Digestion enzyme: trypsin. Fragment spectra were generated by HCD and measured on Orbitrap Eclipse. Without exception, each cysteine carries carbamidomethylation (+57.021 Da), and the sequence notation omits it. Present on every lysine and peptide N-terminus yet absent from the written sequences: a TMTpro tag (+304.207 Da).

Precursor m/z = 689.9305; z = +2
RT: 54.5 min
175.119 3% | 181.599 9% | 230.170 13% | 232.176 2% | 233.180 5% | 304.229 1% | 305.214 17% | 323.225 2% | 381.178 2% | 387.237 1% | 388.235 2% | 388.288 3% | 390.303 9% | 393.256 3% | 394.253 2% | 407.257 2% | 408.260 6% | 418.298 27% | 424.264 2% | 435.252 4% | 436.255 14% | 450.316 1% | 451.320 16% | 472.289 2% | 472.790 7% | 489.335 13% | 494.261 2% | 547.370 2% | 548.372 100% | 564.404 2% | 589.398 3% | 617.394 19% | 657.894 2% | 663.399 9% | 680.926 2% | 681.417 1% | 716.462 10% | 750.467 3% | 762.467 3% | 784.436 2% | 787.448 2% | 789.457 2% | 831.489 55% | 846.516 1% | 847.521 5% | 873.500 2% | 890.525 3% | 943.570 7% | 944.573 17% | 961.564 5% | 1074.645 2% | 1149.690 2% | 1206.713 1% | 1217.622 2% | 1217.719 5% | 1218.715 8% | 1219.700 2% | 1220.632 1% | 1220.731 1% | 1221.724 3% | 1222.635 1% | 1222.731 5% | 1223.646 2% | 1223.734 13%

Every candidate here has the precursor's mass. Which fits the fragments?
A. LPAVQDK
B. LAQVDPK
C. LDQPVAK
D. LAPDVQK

Candidate B. Looking at matched b and y ions, we get 3 for A, 11 for B, 4 for C and 5 for D.

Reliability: near certain
Peak assignments: {"y2": 548.372, "b5": 831.489, "b1": 418.298, "b3": 617.394, "whole tag": 305.214, "y1": 451.320, "b2": 489.335, "b4": 716.462, "y3": 663.399, "a1": 390.303, "y6": 961.564, "y4": 762.467, "a3": 589.398, "y5": 890.525, "parent-H2O²⁺": 680.926, "y5-NH3": 873.500, "parent-NH3²⁺": 681.417}